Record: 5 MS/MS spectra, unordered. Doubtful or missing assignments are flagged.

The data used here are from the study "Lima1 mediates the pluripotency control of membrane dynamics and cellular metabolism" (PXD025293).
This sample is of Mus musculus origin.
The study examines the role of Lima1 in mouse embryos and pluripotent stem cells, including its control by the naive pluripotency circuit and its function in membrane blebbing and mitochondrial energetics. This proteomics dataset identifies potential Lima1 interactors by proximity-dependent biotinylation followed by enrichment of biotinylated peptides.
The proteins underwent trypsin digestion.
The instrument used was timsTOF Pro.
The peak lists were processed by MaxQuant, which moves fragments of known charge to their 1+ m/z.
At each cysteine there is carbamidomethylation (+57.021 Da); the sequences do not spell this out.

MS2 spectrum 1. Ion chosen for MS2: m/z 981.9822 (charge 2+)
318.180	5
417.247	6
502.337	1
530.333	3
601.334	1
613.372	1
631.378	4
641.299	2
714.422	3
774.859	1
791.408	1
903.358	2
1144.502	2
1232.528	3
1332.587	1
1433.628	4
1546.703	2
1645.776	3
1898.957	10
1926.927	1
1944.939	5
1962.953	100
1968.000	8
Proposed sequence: GFIVLTTSAGIM(+15.99)DHEEAR (confidence 0.90)
Modifications: oxidation on M12
Chemical formula: C84H135N23O29S
Termini: one end was not made by the enzyme
Stretches of unproven order: G1-I3, T7-S8, A9-I11, M12-D13, H14-R18
Explained peaks: 641.299 = y5, 903.358 = y7, 1144.502 = y10, 1332.587 = y12, 1433.628 = y13, 1546.703 = y14, 1645.776 = y15, 318.180 = b3, 417.247 = b4, 530.333 = b5, 631.378 = b6, 613.372 = b6-H2O, 714.422 = b7-H2O, 502.337 = a5, 1962.953 = precursor

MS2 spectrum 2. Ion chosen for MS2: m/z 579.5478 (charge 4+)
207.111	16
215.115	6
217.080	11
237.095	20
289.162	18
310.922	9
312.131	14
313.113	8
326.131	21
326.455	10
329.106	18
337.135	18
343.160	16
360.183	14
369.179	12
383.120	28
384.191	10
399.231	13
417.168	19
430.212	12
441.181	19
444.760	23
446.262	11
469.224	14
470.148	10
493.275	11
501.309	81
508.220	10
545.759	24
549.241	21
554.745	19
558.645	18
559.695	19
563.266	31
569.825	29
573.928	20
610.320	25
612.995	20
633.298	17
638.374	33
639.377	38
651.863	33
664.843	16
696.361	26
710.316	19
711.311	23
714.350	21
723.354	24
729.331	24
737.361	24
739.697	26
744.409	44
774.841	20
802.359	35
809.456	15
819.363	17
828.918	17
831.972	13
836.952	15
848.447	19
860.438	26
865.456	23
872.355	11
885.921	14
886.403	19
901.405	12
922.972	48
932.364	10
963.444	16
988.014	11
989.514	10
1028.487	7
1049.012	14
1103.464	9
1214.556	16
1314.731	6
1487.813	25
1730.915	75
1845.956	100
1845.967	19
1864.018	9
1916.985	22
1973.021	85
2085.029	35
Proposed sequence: VNEGADGGQSVYHIHLHVLGGR (confidence 0.99)
Modifications: none
Chemical formula: C100H155N33O31
Termini: one end was not made by the enzyme
Stretches of unproven order: V1-E3, G4-A5, G8-Q9, S10-Y12, H13-I14, H15-L16, V18-L19
Explained peaks: 289.162 = y3, 501.309 = y5, 638.374 = y6, 444.760 = y8²⁺, 569.825 = y10²⁺, 1487.813 = y13, 744.409 = y13²⁺, 836.952 = y15²⁺, 865.456 = y16²⁺, 922.972 = y17²⁺, 1973.021 = y19, 343.160 = b3, 714.350 = b21³⁺, 215.115 = y2-NH3, 2085.029 = y20-NH3, 326.131 = b3-NH3

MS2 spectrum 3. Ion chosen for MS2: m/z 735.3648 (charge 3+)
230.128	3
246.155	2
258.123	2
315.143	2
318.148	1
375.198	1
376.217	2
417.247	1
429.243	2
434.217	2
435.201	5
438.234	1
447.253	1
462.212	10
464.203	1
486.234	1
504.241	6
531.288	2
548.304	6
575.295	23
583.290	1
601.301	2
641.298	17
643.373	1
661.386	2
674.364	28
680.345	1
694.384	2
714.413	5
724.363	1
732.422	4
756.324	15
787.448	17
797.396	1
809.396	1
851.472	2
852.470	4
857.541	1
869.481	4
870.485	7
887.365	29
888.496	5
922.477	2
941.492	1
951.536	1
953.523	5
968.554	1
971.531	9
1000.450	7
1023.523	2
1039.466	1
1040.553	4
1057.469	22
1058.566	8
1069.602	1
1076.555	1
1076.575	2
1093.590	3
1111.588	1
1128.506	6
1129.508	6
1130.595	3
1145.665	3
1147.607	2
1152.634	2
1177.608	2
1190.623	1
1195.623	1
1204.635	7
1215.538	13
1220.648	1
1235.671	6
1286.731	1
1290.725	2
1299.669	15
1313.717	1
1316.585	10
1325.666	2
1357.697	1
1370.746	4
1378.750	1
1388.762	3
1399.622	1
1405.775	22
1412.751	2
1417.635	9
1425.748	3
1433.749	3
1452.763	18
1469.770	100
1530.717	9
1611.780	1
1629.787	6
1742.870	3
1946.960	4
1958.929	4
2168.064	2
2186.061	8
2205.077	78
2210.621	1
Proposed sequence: no peptide assigned

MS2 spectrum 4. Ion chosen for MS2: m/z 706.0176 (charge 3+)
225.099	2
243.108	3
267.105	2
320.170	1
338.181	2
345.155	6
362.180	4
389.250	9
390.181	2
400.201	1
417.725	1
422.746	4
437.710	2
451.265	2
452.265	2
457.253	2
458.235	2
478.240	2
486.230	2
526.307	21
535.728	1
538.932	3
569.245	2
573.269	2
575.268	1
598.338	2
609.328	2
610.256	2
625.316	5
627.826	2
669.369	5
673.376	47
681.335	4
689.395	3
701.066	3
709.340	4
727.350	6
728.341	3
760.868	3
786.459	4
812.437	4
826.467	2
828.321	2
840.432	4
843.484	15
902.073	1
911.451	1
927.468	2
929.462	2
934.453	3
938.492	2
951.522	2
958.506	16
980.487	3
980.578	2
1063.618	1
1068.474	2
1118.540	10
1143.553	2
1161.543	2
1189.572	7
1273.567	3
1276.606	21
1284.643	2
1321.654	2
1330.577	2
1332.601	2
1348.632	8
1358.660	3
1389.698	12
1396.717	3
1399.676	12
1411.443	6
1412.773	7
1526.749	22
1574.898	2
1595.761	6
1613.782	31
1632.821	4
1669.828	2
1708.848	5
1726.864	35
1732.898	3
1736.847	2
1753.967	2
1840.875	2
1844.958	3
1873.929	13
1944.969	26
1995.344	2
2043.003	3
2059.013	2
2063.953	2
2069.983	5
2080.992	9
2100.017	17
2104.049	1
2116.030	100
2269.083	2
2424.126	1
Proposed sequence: GNAFLSHISACDGIFHLTR (confidence 0.99)
Modifications: only the fixed ones
Chemical formula: C93H142N28O27S
Termini: one end was not made by the enzyme
Stretches of unproven order: T18-R19
Explained peaks: 389.250 = y3, 526.307 = y4, 673.376 = y5, 786.459 = y6, 843.484 = y7, 958.506 = y8, 1118.540 = y9, 1189.572 = y10, 1276.606 = y11, 1389.698 = y12, 1526.749 = y13, 1613.782 = y14, 1726.864 = y15, 1873.929 = y16, 625.316 = y16³⁺, 1944.969 = y17, 2059.013 = y18, 243.108 = b3, 727.350 = b7, 840.432 = b8, 927.468 = b9, 1273.567 = b12, 1330.577 = b13, 1840.875 = b17, 1595.761 = y14-H2O, 1708.848 = y15-H2O, 225.099 = b3-H2O, 486.230 = b5-NH3, 573.269 = b6-NH3, 709.340 = b7-H2O, 980.487 = b10-H2O, 812.437 = a8, 2116.030 = precursor, 320.170 = LSH-H2O internal, 338.181 = LSH internal, 451.265 = LSHI internal

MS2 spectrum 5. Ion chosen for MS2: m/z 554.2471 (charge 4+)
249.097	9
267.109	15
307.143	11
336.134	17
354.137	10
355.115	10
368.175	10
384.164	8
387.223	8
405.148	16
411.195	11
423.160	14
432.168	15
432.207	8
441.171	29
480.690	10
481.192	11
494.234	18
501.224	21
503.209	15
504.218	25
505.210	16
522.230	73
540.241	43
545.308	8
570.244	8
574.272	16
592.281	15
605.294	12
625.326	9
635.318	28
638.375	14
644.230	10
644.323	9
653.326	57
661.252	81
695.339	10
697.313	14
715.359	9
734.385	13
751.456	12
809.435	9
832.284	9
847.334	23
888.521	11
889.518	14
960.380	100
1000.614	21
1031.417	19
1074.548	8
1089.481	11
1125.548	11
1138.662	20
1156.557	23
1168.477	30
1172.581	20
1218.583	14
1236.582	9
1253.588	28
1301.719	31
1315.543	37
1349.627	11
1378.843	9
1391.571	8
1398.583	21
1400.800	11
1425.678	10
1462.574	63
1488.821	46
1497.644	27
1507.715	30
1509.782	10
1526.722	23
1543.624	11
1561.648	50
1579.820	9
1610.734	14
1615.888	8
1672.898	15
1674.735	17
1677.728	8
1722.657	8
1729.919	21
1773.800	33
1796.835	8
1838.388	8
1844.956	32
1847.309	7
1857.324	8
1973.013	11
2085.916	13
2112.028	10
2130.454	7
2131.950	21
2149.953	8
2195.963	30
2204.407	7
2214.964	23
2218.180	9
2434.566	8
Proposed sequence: EHSSVLVM(+15.99)FHAP(+15.99)WCGHCK (confidence 0.60) or EHSSVLVM(+15.99)FHAPW(+15.99)CGHCK (confidence 0.10)
Explained peaks, assuming the first: 307.143 = y2, 501.224 = y4, 661.252 = y5, 847.334 = y6, 960.380 = y7, 480.690 = y7²⁺, 1031.417 = y8, 1168.477 = y9, 1315.543 = y10, 1462.574 = y11, 1561.648 = y12, 1674.735 = y13, 1773.800 = y14, 267.109 = b2, 354.137 = b3, 441.171 = b4, 540.241 = b5, 653.326 = b6, 592.281 = b10²⁺, 644.230 = y5-NH3, 1398.583 = y11-CH4SO, 1497.644 = y12-CH4SO, 1610.734 = y13-CH4SO, 1796.835 = y15-CH4SO, 249.097 = b2-H2O, 423.160 = b4-H2O, 522.230 = b5-H2O, 635.318 = b6-H2O, 734.385 = b7-H2O, 1236.582 = b11-H2O, 1349.627 = b12-H2O, 625.326 = a6, 387.223 = SSVL internal, 411.195 = HSSV internal, 432.168 = M(+15.99)FH internal, 503.209 = M(+15.99)FHA internal, 481.192 = y7²⁺ iso1